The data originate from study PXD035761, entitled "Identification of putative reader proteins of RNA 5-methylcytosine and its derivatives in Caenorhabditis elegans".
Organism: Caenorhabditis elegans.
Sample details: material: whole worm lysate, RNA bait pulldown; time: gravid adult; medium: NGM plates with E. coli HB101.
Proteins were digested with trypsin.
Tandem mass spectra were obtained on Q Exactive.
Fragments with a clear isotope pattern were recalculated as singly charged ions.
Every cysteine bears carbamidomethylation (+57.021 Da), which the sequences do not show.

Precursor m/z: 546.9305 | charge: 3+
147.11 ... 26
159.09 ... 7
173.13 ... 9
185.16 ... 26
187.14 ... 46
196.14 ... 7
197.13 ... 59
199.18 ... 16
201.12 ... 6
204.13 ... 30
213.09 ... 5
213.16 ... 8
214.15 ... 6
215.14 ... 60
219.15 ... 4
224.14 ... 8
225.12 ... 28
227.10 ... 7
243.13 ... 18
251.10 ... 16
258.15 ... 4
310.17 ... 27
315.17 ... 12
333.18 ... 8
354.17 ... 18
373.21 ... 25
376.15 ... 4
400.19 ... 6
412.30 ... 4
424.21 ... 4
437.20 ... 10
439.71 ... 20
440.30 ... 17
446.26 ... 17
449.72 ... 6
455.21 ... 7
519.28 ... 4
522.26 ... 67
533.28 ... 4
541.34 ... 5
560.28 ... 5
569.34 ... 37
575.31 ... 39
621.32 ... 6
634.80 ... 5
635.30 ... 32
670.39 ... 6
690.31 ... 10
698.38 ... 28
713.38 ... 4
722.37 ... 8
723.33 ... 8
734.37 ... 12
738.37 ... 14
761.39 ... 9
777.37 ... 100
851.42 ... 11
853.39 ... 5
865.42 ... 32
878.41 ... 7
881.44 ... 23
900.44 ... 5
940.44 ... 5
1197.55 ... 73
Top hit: QLEAPSDHWTTPEK (confident, 99%)
Modifications: none
Formula: C72H107N19O25
Monoisotopic mass: 1637.7686 Da
Error: +0.7 ppm
Matched intensity: 32%
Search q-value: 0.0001
Protein's organism: Caenorhabditis elegans
Neutral mass: 1637.770 Da
Order not shown by the fragments: Q1-E3, P5-D7, P12-E13
Labelled peaks:
147.11 ... 26 [y1]
159.09 ... 7 [Imm-W]
173.13 ... 9 [?]
185.16 ... 26 [?]
187.14 ... 46 [?]
196.14 ... 7 [?]
197.13 ... 59 [?]
199.18 ... 16 [?]
201.12 ... 6 [?]
204.13 ... 30 [?]
213.09 ... 5 [?]
213.16 ... 8 [?]
214.15 ... 6 [a2]
215.14 ... 60 [?]
219.15 ... 4 [?]
224.14 ... 8 [b2-H2O]
225.12 ... 28 [b2-NH3]
227.10 ... 7 [?]
243.13 ... 18 [?]
251.10 ... 16 [?]
258.15 ... 4 [y2-H2O]
310.17 ... 27 [?]
315.17 ... 12 [?]
333.18 ... 8 [?]
354.17 ... 18 [b3-NH3]
373.21 ... 25 [y3]
376.15 ... 4 [?]
400.19 ... 6 [?]
412.30 ... 4 [?]
424.21 ... 4 [b4-H2O]
437.20 ... 10 [?]
439.71 ... 20 [b8^2]
440.30 ... 17 [?]
446.26 ... 17 [?]
449.72 ... 6 [y7^2]
455.21 ... 7 [?]
519.28 ... 4 [?]
522.26 ... 67 [b5-NH3]
533.28 ... 4 [?]
541.34 ... 5 [?]
560.28 ... 5 [?]
569.34 ... 37 [?]
575.31 ... 39 [y5]
621.32 ... 6 [?]
634.80 ... 5 [y11^2]
635.30 ... 32 [?]
670.39 ... 6 [?]
690.31 ... 10 [y12-H2O^2]
698.38 ... 28 [?]
713.38 ... 4 [?]
722.37 ... 8 [?]
723.33 ... 8 [b7-H2O]
734.37 ... 12 [?]
738.37 ... 14 [?]
761.39 ... 9 [y6]
777.37 ... 100 [?]
851.42 ... 11 [?]
853.39 ... 5 [?]
865.42 ... 32 [?]
878.41 ... 7 [b8]
881.44 ... 23 [?]
900.44 ... 5 [?]
940.44 ... 5 [?]
1197.55 ... 73 [y10]